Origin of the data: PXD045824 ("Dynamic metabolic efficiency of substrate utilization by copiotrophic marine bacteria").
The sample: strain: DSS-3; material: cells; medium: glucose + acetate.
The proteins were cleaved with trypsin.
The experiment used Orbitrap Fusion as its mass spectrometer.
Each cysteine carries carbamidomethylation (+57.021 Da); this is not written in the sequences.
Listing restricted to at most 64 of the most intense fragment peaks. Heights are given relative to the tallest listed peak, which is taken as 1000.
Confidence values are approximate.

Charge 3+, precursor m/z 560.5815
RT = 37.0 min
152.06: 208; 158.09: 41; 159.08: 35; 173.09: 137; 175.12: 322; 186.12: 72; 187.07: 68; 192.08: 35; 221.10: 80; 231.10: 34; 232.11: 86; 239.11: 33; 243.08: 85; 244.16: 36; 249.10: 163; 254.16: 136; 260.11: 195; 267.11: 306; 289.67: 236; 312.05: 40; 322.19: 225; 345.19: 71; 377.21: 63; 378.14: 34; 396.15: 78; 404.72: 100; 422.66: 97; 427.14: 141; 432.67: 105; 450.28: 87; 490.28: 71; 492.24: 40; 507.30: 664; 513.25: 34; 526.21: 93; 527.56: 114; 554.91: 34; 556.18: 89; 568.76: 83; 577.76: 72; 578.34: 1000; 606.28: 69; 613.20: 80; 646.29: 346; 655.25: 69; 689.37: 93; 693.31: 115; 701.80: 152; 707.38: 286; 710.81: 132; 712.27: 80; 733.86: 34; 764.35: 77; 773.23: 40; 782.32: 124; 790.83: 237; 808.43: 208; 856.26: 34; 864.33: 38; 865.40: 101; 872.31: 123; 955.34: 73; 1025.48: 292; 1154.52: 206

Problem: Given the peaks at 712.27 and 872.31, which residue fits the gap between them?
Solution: Measured gap 160.04 versus residue mass 160.03: a match to cysteine (C) with carbamidomethylation.

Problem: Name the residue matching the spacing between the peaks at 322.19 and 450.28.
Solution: Delta = 128.09; match: lysine (K) (residue mass 128.09).

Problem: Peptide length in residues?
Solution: Length: 14 residues.

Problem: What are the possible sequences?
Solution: VCEHEGCTEAGKFR [high]

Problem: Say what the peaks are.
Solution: y1-17 at 158.09; internal EG-28 at 159.08; y1 at 175.12; internal GK at 186.12; internal EG at 187.07; internal TE at 231.10; a2 at 232.11; internal EH-28 at 239.11; internal EH-18 at 249.10; y4^2 at 254.16; b2 at 260.11; internal EH at 267.11; y5^2 at 289.67; y2 at 322.19; y6-18^2 at 345.19; internal EHE-18 at 378.14; internal EHE at 396.15; y7^2 at 404.72; internal CEH at 427.14; y3 at 450.28; y4-17 at 490.28; y4 at 507.30; y9^2 at 513.25; b4 at 526.21; y13^3 at 527.56; prec-17^3 at 554.91; internal CEHE at 556.18; y10-18^2 at 568.76; y10^2 at 577.76; y5 at 578.34; y11^2 at 646.29; b5 at 655.25; y6-18 at 689.37; y12-18^2 at 701.80; y6 at 707.38; y12^2 at 710.81; b6 at 712.27; y13-17^2 at 782.32; y13^2 at 790.83; y7 at 808.43; b7 at 872.31; b8-18 at 955.34; y9 at 1025.48; y10 at 1154.52